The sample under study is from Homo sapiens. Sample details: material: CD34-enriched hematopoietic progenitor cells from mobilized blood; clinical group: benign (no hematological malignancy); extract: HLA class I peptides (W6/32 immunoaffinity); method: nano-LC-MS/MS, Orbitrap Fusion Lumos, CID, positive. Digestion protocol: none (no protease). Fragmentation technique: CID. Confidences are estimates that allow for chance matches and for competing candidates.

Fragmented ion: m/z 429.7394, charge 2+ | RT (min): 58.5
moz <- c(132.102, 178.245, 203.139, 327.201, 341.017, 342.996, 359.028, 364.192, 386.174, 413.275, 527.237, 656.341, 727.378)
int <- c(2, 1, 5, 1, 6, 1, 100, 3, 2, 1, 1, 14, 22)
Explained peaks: [(132.102, "y1"), (203.139, "y2"), (413.275, "y4"), (656.341, "b7"), (727.378, "b8")]
Call: APYGGPIAL (prob. 0.90)
PTMs: none; Precursor error: -0.5 ppm; Intensity explained: 28%; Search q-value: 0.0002; Protein match: Vacuolar protein sorting-associated protein 16 homolog (VPS16, Q9H269); Organism: Homo sapiens; Observed mass: 857.464 Da